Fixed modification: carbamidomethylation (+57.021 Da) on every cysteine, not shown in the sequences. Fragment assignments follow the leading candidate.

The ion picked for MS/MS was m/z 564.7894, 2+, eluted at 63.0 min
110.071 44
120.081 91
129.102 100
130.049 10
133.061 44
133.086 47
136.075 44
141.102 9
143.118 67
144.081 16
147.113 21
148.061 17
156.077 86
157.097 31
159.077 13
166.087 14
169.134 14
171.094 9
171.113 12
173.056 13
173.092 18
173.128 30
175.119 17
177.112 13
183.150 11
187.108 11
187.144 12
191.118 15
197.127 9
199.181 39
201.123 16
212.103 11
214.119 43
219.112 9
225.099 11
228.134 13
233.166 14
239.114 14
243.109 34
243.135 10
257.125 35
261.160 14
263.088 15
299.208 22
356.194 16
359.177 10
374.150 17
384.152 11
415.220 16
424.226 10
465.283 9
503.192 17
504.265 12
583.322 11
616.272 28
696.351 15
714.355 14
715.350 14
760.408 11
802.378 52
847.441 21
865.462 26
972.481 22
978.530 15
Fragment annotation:
mz,ion
156.08,y(1) +H
243.11,y(2) +S
374.15,y(3) +M
503.19,y(4) +E
616.27,y(5) +L
715.35,y(6) +V
802.38,y(7) +S
972.48,y(9) +GI
157.10,b(2) +GV
214.12,b(3) +G
225.10,y(2)-H2O
129.10,a(2)
110.07,imm H
Peptide: GVGISVLEMSH, 99%
Modifications: none
Bond coverage: 9 of 10
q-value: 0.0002
Protein match: Phosphoserine aminotransferase (PSAT1, Q9Y617)
Organism: Homo sapiens
Measured neutral mass: 1127.564 Da
Termini: one end was not made by the enzyme
Order not shown by the fragments: G1-V2

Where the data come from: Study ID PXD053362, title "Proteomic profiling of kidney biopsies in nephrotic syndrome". The sample was sourced from Homo sapiens. Kidney biopsies from children and adults with idiopathic nephrotic syndrome, classified as minimal change disease or focal segmental glomerulosclerosis across three age groups, were laser-microdissected into glomeruli and tubulointerstitium and analysed by label-free proteomics. The aim was to find proteomic patterns related to histological pattern and age. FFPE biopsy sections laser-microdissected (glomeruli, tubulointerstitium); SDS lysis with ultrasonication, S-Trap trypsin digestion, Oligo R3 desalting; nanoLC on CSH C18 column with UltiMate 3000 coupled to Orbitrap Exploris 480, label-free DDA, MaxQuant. Conditions of this sample: material: laser-microdissected kidney biopsy tissue (FFPE); clinical group: idiopathic nephrotic syndrome. Peptides were generated by digestion with trypsin. Fragmentation: HCD; instrument: Orbitrap Exploris 480.